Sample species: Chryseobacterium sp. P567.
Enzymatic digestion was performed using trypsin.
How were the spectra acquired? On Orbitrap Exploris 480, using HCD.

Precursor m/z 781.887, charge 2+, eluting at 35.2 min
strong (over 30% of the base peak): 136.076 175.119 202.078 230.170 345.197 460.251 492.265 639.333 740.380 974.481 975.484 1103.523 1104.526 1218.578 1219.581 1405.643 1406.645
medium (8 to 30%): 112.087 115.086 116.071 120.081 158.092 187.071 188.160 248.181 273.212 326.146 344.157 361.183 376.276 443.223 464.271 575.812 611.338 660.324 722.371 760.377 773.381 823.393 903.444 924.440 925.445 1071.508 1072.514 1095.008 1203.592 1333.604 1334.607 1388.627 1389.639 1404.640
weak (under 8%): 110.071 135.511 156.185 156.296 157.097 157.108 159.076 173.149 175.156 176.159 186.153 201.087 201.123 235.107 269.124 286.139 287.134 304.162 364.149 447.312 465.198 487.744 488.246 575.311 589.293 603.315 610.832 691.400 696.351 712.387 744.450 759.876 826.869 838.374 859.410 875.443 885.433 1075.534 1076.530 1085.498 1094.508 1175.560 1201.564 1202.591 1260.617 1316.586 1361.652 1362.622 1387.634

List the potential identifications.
{"[TMT6plex]-DFFTYAEVGER": "very high, 99%"}

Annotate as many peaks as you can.
112.087 -> immonium R-NH3 | 120.081 -> immonium F | 136.076 -> immonium Y | 157.097 -> internal VG | 157.108 -> y1-H2O | 158.092 -> y1-NH3 | 159.076 -> internal GE-CO | 175.119 -> y1 | 187.071 -> internal GE | 201.087 -> internal AE | 230.170 -> intact tag | 235.107 -> internal YA | 286.139 -> internal EVG | 287.134 -> y2-NH3 | 304.162 -> y2 | 344.157 -> y3-NH3 | 345.197 -> b1 | 361.183 -> y3 | 364.149 -> internal YAE | 443.223 -> y4-NH3 | 460.251 -> y4 | 464.271 -> a2 | 465.198 -> internal TYAE | 492.265 -> b2 | 589.293 -> y5 | 611.338 -> a3 | 639.333 -> b3 | 712.387 -> a4 | 722.371 -> b4-H2O | 740.380 -> b4 | 773.381 -> prec-NH3 2+ | 823.393 -> y7 | 875.443 -> a5 | 885.433 -> b5-H2O | 903.444 -> b5 | 924.440 -> y8 | 925.445 -> y8 13C | 974.481 -> b6 | 975.484 -> b6 13C | 1071.508 -> y9 | 1075.534 -> a7 | 1076.530 -> a7 13C | 1103.523 -> b7 | 1202.591 -> b8 | 1218.578 -> y10

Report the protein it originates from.
Carboxyl-terminal protease (AOB46_14370, A0A0N0IVL6, Chryseobacterium indologenes), residues 559 to 569 (shared; other genes: 2).

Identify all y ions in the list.
y1, y2, y3, y4, y5, y7, y8, y9 and y10.

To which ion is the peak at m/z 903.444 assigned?
m/z 903.444 is due to b5, that is, the first 5 residues (DFFTY), charge 1+.

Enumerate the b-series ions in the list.
b1, b2, b3, b4, b5, b6, b7 and b8.